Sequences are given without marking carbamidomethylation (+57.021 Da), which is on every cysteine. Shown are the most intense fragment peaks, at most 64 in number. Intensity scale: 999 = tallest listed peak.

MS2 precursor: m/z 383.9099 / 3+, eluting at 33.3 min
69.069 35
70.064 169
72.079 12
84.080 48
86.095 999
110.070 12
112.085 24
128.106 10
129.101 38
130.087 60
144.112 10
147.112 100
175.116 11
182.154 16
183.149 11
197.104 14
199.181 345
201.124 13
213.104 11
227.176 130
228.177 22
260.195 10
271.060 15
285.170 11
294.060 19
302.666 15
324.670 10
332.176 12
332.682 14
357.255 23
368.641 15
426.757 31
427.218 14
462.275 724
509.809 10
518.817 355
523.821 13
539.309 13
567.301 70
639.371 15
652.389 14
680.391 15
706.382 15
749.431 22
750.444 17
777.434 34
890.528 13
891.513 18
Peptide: ILAGRPNAPLK [0.99]
Mods: none; Formula: C52H92N16O13; Precursor error: +4.2 ppm; Backbone bonds with an ion: 7 of 10; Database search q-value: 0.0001; Protein match: ABC-type iron(III) transport system,substrate-binding protein (sfuA, I3R5I9); Location: 280-290; Observed mass: 1148.708 Da
Interpreted peaks:
147.112	y1
260.195	y2
357.255	y3
639.371	y6
426.757	y8++
462.275	y9++
518.817	y10++
227.176	b2
890.528	b9
129.101	y1-H2O
130.087	y1-NH3
199.181	a2
285.170	internal-AGR
70.064	immonium P
84.080	immonium K-NH3
86.095	immonium L/I

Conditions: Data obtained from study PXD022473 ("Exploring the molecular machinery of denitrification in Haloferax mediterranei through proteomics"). Derived from Haloferax mediterranei ATCC 33500. Experimental condition: strain: R-4 (ATCC 33500); material: membrane fraction (detergent micelles); genotype: wild type; treatment: anaerobic with 50 mM nitrate (denitrifying); time: 6 days anaerobic incubation; medium: 20% salt water with 0.5% yeast extract; extract: Triton X-100 solubilised membrane proteins; method: reversed-phase peptide LC, positive ESI QTOF, Auto MS/MS. Protease: trypsin. Fragmentation used: CID.